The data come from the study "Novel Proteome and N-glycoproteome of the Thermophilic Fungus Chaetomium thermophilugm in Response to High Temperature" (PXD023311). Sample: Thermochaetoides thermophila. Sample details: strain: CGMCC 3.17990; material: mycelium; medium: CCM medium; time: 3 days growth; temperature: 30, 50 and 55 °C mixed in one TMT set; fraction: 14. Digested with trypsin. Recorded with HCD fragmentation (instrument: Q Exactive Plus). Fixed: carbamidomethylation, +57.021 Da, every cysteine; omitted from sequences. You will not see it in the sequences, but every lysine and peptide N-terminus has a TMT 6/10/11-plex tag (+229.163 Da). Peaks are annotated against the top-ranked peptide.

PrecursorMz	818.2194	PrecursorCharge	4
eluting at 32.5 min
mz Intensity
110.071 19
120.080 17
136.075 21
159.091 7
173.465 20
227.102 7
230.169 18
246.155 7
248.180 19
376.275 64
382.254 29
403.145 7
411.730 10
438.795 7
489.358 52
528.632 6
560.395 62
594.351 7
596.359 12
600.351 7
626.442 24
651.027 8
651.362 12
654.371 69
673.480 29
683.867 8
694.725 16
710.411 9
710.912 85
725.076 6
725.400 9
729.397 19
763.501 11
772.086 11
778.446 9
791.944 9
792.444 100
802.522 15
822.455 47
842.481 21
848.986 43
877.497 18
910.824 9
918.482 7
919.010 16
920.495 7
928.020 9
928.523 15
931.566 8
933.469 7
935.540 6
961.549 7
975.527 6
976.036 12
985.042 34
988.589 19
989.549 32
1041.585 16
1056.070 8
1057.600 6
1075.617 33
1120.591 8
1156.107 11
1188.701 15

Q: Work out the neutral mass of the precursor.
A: That works out to 3268.848 Da: (m/z − 1.00728) × 4.

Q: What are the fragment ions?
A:
792.444 → b11^2
710.912 → b10^2
654.371 → b9^2
376.275 → y1
560.395 → y3
489.358 → y2
848.986 → b12^2
985.042 → b15^2
1075.617 → y8
673.480 → y4
136.075 → immonium Y
988.589 → y7
877.497 → b13^2
230.169 → intact tag
120.080 → immonium F
919.010 → b14-H2O^2
1041.585 → b16^2
1188.701 → y9
802.522 → y5
928.523 → b14^2 13C
976.036 → b15-H2O^2
778.446 → y13-H2O^2
928.020 → b14^2
931.566 → y6
403.145 → int(SGEE)
1057.600 → y8-H2O

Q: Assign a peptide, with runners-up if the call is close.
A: KIGSGSFGDIYLGTNIISGEEIAIK
Reliability: 0.99
Lower-ranked matches: none

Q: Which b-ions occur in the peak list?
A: b9, b10, b11, b12, b13, b14, b15 and b16.